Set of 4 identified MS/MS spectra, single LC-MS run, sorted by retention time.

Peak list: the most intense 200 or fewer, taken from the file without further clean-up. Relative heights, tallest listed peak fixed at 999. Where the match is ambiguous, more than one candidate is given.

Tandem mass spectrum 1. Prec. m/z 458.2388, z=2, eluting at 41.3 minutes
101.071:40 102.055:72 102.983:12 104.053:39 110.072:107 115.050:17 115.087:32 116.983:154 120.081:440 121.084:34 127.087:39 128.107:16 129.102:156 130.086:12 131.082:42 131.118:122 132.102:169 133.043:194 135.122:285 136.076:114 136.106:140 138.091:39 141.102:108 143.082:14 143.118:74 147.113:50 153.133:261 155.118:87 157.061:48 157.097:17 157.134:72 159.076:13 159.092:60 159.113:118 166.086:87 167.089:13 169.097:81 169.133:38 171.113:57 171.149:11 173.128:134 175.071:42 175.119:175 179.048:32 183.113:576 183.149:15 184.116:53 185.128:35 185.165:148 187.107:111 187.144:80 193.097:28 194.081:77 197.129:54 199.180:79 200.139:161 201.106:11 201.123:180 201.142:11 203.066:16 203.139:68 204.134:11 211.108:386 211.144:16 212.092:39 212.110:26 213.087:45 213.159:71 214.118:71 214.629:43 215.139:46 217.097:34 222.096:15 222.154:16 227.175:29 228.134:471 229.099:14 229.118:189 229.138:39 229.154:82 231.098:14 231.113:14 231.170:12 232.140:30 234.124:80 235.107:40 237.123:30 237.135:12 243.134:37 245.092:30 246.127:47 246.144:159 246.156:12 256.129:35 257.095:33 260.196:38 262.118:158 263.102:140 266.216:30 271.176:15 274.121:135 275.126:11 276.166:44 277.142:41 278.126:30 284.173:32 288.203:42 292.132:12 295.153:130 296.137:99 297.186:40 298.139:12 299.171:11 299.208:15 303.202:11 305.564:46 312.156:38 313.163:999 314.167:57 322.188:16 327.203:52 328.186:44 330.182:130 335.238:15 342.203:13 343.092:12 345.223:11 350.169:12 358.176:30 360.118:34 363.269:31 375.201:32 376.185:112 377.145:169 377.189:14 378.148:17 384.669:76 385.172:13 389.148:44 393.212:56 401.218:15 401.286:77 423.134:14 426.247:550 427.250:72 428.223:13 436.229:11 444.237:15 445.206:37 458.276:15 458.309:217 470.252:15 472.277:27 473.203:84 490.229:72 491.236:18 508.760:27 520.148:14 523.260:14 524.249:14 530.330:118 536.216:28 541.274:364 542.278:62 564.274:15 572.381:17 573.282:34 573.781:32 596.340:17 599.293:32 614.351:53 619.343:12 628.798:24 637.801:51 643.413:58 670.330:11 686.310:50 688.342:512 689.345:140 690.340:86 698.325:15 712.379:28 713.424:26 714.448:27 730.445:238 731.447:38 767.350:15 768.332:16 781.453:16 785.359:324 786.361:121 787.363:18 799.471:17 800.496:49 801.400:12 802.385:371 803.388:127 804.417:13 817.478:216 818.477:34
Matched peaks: 153.133 y1, 313.163 y2, 426.247 y3, 541.274 y4, 688.342 y5, 802.385 y6, 228.134 b2, 375.201 b3, 490.229 b4, 135.122 y1-H2O, 136.106 y1-NH3, 295.153 y2-H2O, 296.137 y2-NH3, 523.260 y4-H2O, 524.249 y4-NH3, 670.330 y5-H2O, 785.359 y6-NH3, 211.108 b2-NH3, 358.176 b3-NH3, 473.203 b4-NH3, 200.139 a2, 201.123 internal-DL-CO, 229.118 internal-DL, 234.124 internal-NF-CO, 235.107 internal-FD-CO, 246.127 internal-LC(cam)-CO, 262.118 internal-NF, 263.102 internal-FD, 274.121 internal-LC(cam), 376.185 internal-FDL, 377.145 internal-NFD, 389.148 internal-DLC(cam), 536.216 internal-FDLC(cam), 120.081 F immonium, 133.043 C(cam) immonium, 121.084 F immonium isotope, 201.142 a2 isotope, 212.110 b2-NH3 isotope, 229.138 b2 isotope, 275.126 internal-LC(cam) isotope, 314.167 y2 isotope, 377.189 internal-FDL isotope, 378.148 internal-NFD isotope, 427.250 y3 isotope, 491.236 b4 isotope, 542.278 y4 isotope, 689.345 y5 isotope, 786.361 y6-NH3 isotope, 787.363 y6-NH3 2nd isotope, 803.388 y6 isotope
Proposed peptide: LNFDLC(cam)K(+6)
Confidence in the match: 99%
Chemical formula: C34[13C]6H64N10O12S; Mass error: +0.4 ppm; Matched intensity: 51%; From protein: Myosin-binding protein C, slow-type (Mybpc1, A0A571BEN1); Residues: 656-662

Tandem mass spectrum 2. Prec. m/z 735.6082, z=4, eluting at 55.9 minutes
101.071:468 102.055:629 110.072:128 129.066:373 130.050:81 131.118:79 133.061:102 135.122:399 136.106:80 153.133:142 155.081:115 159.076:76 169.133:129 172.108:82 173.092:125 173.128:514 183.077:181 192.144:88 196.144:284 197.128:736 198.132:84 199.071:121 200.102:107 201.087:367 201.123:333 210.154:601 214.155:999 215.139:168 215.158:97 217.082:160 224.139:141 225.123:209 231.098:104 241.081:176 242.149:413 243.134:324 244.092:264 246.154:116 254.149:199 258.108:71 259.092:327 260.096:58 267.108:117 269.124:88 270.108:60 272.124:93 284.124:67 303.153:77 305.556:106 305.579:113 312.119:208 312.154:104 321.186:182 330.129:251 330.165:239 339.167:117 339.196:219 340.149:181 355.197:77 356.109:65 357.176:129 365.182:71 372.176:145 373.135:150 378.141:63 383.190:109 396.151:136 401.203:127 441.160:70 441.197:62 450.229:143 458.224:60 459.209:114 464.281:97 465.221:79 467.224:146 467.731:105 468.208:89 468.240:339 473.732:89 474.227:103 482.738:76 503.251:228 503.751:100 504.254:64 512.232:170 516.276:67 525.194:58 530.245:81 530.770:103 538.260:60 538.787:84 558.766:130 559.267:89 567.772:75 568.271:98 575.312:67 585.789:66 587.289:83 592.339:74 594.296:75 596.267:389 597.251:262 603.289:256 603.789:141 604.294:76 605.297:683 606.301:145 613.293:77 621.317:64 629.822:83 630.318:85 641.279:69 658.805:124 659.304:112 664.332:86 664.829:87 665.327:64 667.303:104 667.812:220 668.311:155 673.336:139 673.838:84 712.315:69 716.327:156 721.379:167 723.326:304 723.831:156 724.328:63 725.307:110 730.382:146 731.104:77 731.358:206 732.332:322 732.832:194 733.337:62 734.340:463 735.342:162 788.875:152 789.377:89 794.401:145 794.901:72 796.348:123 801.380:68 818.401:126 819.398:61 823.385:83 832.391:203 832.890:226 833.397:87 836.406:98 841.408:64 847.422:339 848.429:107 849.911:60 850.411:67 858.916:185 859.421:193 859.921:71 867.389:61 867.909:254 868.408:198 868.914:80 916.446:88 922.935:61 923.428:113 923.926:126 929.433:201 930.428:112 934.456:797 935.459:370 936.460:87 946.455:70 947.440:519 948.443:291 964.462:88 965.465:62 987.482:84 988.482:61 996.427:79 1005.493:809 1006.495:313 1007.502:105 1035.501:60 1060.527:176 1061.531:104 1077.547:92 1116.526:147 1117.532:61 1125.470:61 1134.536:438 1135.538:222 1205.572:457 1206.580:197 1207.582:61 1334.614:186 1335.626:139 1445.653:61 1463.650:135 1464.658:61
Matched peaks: 153.133 y1, 210.154 y2, 339.196 y3, 468.240 y4, 605.297 y5, 303.153 y5^2, 847.422 y7, 934.456 y8, 312.154 y8^3, 1005.493 y9, 503.251 y9^2, 1134.536 y10, 567.772 y10^2, 1205.572 y11, 603.289 y11^2, 1334.614 y12, 667.812 y12^2, 1463.650 y13, 732.332 y13^2, 788.875 y14^2, 832.391 y15^2, 867.909 y16^2, 242.149 b2, 357.176 b3, 964.462 b8, 482.738 b8^2, 1077.547 b9, 135.122 y1-H2O, 136.106 y1-NH3, 192.144 y2-H2O, 321.186 y3-H2O, 450.229 y4-H2O, 587.289 y5-H2O, 716.327 y6-H2O, 916.446 y8-H2O, 987.482 y9-H2O, 1116.526 y10-H2O, 558.766 y10-H2O^2, 658.805 y12-H2O^2, 1445.653 y13-H2O, 723.326 y13-H2O^2, 823.385 y15-H2O^2, 922.935 y17-H2O^2, 923.428 y17-NH3^2, 224.139 b2-H2O, 225.123 b2-NH3, 339.167 b3-H2O, 340.149 b3-NH3, 467.224 b4-H2O, 468.208 b4-NH3, 596.267 b5-H2O, 597.251 b5-NH3, 730.382 b6-H2O, 818.401 b7-NH3, 946.455 b8-H2O, 947.440 b8-NH3, 473.732 b8-H2O^2, 474.227 b8-NH3^2, 1060.527 b9-NH3, 530.770 b9-NH3^2, 629.822 b11-H2O^2, 630.318 b11-NH3^2, 673.336 b12-H2O^2, 794.401 b14-H2O^2, 858.916 b15-H2O^2, 101.071 a1, 214.155 a2, 731.104 p-H2O^4, 159.076 internal-AS, 172.108 internal-QA-CO, 173.092 internal-EA-CO, 173.128 internal-SL-CO, 183.077 internal-EA-H2O, 199.071 internal-SE-H2O, 200.102 internal-QA, 201.087 internal-EA, 201.123 internal-SL, 215.139 internal-EL-CO, 217.082 internal-SE, 231.098 internal-EE-CO, 241.081 internal-EE-H2O, 243.134 internal-EL, 244.092 internal-DQ, 258.108 internal-QE, 259.092 internal-EE, 267.108 internal-EH, 272.124 internal-AEA, 312.119 internal-EEA-H2O, 330.129 internal-EEA, 330.165 internal-SEL, 372.176 internal-LEE, 373.135 internal-DQE, 378.141 internal-EHE-H2O, 396.151 internal-EHE, 401.203 internal-ASLE, 458.224 internal-SELQ, 459.209 internal-SLEE, 464.281 internal-K(+6)SEL, 525.194 internal-EHEE, 102.055 E immonium, 110.072 H immonium, 215.158 a2 isotope, 260.096 internal-EE isotope, 503.751 y9^2 isotope, 504.254 y9^2 2nd isotope, 559.267 y10-H2O^2 isotope, 568.271 y10^2 isotope, 603.789 y11^2 isotope, 604.294 y11^2 2nd isotope, 606.301 y5 isotope, 659.304 y12-H2O^2 isotope, 668.311 y12^2 isotope, 673.838 b12-H2O^2 isotope, 723.831 y13-H2O^2 isotope, 724.328 y13-H2O^2 2nd isotope, 731.358 p-H2O^4 isotope, 732.832 y13^2 isotope, 733.337 y13^2 2nd isotope, 789.377 y14^2 isotope, 794.901 b14-H2O^2 isotope, 819.398 b7-NH3 isotope, 832.890 y15^2 isotope, 833.397 y15^2 2nd isotope, 848.429 y7 isotope, 859.421 b15-H2O^2 isotope, 859.921 b15-H2O^2 2nd isotope, 868.408 y16^2 isotope, 868.914 y16^2 2nd isotope, 923.926 y17-NH3^2 isotope, 935.459 y8 isotope, 936.460 y8 2nd isotope, 948.443 b8-NH3 isotope, 965.465 b8 isotope, 988.482 y9-H2O isotope, 1006.495 y9 isotope, 1007.502 y9 2nd isotope, 1061.531 b9-NH3 isotope, 1117.532 y10-H2O isotope, 1135.538 y10 isotope, 1206.580 y11 isotope, 1207.582 y11 2nd isotope, 1335.626 y12 isotope, 1464.658 y13 isotope
Proposed peptide: QIDQEK(+6)SELQASLEEAEASLEHEEGK(+6)
Confidence in the match: 99%
Chemical formula: C109[13C]12H195N33O51; Mass error: -1.5 ppm; Matched intensity: 80%; From protein: Myosin-4 (Myh4, Q5SX39); Residues: 1536-1561

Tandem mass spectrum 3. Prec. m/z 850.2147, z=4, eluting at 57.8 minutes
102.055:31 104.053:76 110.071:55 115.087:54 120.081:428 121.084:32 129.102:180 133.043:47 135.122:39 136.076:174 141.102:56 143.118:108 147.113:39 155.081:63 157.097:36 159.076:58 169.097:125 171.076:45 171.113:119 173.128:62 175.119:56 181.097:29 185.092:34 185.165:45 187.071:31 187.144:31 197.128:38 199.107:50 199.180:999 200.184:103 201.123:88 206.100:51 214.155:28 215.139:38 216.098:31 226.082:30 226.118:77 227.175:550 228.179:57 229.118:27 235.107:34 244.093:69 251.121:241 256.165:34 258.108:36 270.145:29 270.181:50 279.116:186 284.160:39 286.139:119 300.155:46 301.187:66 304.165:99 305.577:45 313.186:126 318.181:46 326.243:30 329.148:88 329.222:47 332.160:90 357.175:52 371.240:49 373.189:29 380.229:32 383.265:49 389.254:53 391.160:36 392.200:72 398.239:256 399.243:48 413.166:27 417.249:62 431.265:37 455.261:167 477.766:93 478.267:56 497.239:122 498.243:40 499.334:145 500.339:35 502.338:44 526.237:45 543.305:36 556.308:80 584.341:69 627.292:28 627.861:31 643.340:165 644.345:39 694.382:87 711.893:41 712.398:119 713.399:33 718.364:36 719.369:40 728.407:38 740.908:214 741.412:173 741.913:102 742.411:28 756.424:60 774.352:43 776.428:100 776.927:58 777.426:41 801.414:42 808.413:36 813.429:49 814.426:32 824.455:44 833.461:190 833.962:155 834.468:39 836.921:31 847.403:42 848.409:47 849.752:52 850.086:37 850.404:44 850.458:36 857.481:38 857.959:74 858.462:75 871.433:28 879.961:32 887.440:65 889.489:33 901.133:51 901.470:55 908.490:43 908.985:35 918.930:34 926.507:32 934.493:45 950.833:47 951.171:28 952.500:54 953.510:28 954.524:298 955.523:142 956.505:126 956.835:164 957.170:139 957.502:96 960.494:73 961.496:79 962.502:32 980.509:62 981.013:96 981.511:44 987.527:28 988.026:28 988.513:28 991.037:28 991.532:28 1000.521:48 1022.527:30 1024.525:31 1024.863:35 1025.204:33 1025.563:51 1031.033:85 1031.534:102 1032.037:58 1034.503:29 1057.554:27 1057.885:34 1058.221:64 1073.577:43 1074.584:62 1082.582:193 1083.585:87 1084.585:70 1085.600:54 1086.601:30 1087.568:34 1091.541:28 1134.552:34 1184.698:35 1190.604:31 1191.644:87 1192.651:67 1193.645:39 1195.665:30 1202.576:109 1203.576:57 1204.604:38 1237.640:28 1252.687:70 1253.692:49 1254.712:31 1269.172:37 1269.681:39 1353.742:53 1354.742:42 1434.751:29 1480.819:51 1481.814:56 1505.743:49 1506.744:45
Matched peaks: 147.113 y1, 301.187 y3, 398.239 y4, 455.261 y5, 556.308 y6, 643.340 y7, 756.424 y8, 954.524 y10, 477.766 y10^2, 1025.563 y11, 1082.582 y12, 1195.665 y13, 1252.687 y14, 1353.742 y15, 833.461 y18^2, 934.493 y20^2, 991.037 y21^2, 956.505 y29^3, 1024.525 y31^3, 1057.554 y32^3, 227.175 b2, 326.243 b3, 383.265 b4, 129.102 y1-H2O, 284.160 y3-NH3, 380.229 y4-H2O, 270.145 y6-NH3^2, 776.428 y17-NH3^2, 824.455 y18-H2O^2, 199.180 a2, 141.102 internal-PA-CO, 143.118 internal-GI-CO, 155.081 internal-GP, 157.097 internal-VG, 159.076 internal-TG, 169.097 internal-PA, 171.113 internal-GI, 173.128 internal-LS-CO, 181.097 internal-PT-H2O, 185.092 internal-PS, 187.144 internal-TI-CO, 197.128 internal-TI-H2O, 199.107 internal-PT, 201.123 internal-LS, 215.139 internal-TI, 226.118 internal-GAP, 235.107 internal-AY, 270.181 internal-IVG, 304.165 internal-VGF, 313.186 internal-PSK, 332.160 internal-PAY, 373.189 internal-GFPA, 417.249 internal-IVGF, 526.237 internal-PAYGH, 584.341 internal-PSKTGI, 627.292 internal-PAYGHT, 110.071 H immonium, 120.081 F immonium, 136.076 Y immonium, 121.084 F immonium isotope, 200.184 a2 isotope, 228.179 b2 isotope, 399.243 y4 isotope, 478.267 y10^2 isotope, 644.345 y7 isotope, 776.927 y17-NH3^2 isotope, 777.426 y17-NH3^2 2nd isotope, 833.962 y18^2 isotope, 834.468 y18^2 2nd isotope, 955.523 y10 isotope, 956.835 y29^3 isotope, 957.170 y29^3 2nd isotope, 957.502 y29^3 3rd isotope, 991.532 y21^2 isotope, 1024.863 y31^3 isotope, 1025.204 y31^3 2nd isotope, 1057.885 y32^3 isotope, 1058.221 y32^3 2nd isotope, 1083.585 y12 isotope, 1084.585 y12 2nd isotope, 1253.692 y14 isotope, 1354.742 y15 isotope
Proposed peptide: LIVGFPAYGHTFILSDPSKTGIGAPTISTGPPGK isolated at M+1
Confidence in the match: 99%
Chemical formula: C158H246N38O45; Matched intensity: 56%; From protein: Chitinase-like protein 3 (Chil3, O35744); Residues: 260-293

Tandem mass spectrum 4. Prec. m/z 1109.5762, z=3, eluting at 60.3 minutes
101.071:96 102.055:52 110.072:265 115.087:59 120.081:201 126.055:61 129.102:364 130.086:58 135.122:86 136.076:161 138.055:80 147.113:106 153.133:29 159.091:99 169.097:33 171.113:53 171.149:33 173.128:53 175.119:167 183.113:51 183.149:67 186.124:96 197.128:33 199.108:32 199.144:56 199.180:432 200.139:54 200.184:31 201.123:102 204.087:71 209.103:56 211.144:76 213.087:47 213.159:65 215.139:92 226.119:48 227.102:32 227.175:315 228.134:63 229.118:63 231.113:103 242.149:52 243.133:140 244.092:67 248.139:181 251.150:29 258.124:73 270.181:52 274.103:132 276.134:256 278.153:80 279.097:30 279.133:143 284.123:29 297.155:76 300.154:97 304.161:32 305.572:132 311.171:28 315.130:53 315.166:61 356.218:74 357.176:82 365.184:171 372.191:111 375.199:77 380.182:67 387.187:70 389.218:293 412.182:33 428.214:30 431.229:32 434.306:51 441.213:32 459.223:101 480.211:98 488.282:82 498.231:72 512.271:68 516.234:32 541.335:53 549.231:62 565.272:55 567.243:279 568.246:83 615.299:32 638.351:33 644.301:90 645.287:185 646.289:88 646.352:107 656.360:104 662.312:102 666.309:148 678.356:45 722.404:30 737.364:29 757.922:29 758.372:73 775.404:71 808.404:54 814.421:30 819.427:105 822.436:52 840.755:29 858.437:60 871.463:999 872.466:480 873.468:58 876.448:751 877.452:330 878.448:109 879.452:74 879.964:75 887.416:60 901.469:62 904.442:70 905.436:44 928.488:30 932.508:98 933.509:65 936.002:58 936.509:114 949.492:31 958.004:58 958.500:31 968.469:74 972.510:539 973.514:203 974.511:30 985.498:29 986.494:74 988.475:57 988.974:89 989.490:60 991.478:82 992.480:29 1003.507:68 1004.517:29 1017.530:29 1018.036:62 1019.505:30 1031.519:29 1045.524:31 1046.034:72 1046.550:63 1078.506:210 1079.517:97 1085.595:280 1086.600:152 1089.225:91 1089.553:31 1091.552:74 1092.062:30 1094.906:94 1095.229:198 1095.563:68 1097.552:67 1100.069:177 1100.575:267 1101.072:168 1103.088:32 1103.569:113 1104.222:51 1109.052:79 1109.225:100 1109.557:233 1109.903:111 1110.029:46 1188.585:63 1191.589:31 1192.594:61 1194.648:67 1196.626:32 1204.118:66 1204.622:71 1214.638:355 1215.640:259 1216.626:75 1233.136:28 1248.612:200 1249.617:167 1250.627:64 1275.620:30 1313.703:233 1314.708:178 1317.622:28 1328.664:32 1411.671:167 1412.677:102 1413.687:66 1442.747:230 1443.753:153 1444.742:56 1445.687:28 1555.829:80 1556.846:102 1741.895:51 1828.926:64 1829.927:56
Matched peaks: 147.113 y1, 278.153 y2, 365.184 y3, 480.211 y4, 567.243 y5, 284.123 y5^2, 666.309 y6, 876.448 y8, 991.478 y9, 1078.506 y10, 1191.589 y11, 1248.612 y12, 1411.671 y13, 988.475 y18^2, 227.175 b2, 356.218 b3, 541.335 b5, 656.360 b6, 819.427 b7, 932.508 b8, 1556.846 b13, 129.102 y1-H2O, 130.086 y1-NH3, 549.231 y5-H2O, 858.437 y8-H2O, 638.351 b6-H2O, 199.180 a2, 297.155 internal-EGK-H2O, 300.154 internal-LEG, 315.130 internal-AEN, 315.166 internal-EGK, 357.176 internal-ENL, 428.214 internal-AENL, 512.271 internal-PLVSD, 102.055 E immonium, 110.072 H immonium, 120.081 F immonium, 136.076 Y immonium, 200.184 a2 isotope, 568.246 y5 isotope, 877.452 y8 isotope, 878.448 y8 2nd isotope, 879.452 y8 3rd isotope, 933.509 b8 isotope, 988.974 y18^2 isotope, 992.480 y9 isotope, 1079.517 y10 isotope, 1192.594 y11 isotope, 1249.617 y12 isotope, 1250.627 y12 2nd isotope, 1412.677 y13 isotope, 1413.687 y13 2nd isotope
Proposed peptide: LLEGKDYIFRIHAENLYGISDPLVSDSMK isolated at M+3
Confidence in the match: 95%
Chemical formula: C150H235N37O46S; Matched intensity: 33%; From protein: Titin (Ttn, A2ASS6); Residues: 18765-18793

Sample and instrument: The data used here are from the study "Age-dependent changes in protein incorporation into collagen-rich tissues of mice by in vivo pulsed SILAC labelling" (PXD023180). Sample from Mus musculus. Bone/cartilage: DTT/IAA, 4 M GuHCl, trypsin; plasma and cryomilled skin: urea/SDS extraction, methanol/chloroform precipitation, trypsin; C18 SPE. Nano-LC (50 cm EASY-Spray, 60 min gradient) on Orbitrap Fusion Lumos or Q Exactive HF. Digestion enzyme: trypsin. Fragment ions were generated by HCD.